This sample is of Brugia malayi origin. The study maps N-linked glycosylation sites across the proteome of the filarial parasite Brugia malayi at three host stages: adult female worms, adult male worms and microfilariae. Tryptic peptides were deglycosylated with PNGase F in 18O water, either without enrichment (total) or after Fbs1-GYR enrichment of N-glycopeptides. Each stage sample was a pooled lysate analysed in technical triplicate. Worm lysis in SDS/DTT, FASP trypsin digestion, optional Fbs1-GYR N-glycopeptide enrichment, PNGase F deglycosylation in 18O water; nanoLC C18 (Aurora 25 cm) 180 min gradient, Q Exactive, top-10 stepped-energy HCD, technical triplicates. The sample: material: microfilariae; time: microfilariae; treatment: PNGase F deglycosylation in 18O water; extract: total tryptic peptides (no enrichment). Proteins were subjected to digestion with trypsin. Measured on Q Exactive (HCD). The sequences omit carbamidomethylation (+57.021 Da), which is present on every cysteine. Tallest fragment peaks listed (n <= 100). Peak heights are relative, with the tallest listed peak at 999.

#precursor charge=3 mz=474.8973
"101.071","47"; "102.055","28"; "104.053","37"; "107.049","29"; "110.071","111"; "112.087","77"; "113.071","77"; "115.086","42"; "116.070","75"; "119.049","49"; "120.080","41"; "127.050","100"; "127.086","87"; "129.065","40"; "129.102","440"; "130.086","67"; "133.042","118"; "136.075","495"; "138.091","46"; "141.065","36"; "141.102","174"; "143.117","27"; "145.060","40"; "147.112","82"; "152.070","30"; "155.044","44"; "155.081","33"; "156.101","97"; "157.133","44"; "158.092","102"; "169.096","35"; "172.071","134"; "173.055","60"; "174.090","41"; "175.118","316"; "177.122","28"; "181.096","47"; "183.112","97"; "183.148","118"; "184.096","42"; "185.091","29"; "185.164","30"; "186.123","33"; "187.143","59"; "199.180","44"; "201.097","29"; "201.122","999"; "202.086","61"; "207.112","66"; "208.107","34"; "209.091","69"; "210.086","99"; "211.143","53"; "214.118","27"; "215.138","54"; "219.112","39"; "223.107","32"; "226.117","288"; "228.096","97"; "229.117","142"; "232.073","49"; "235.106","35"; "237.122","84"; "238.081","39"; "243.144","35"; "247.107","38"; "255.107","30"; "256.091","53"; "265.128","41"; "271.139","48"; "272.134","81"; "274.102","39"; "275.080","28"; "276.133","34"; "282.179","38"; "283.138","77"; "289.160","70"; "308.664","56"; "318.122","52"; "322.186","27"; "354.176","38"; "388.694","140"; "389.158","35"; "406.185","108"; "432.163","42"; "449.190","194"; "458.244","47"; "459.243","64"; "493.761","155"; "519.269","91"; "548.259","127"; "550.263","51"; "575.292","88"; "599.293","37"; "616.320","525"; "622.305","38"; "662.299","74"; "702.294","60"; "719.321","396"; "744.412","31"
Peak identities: y1 = 175.118, y3 = 406.185, y4 = 519.269, y5 = 616.320, y5^2 = 308.664, y6 = 744.412, y8^2 = 458.244, y9^2 = 493.761, y10^2 = 575.292, b2 = 173.055, b3 = 274.102, y1-17 = 158.092, y2-17 = 318.122, y3-17 = 389.158, y5-17 = 599.293, b2-18 = 155.044, b3-18 = 256.091, a2 = 145.060, internal PIA = 282.179, immonium R-17 = 112.087, immonium C(cam) = 133.042, immonium Y = 136.075
Top hit: DGTYAGNKPIACR
ID confidence: confident
Not ruled out: none
Formula: C59H95N19O20S
Precursor mass error: -1.5 ppm
Source protein: Protein quiver (Bm2228, A0A4E9F650)
Location: 66-78
Measured neutral mass: 1421.670 Da
Residues the ladder does not order: D1-G2, G6-N7, A11-C12
Probably mixed in: DLGNVCNR, 2+, precursor 474.22. Ions: b2 = 229.117, y2 = 289.160, y3 = 449.190, y4 = 548.259, y5 = 662.299, y6 = 719.321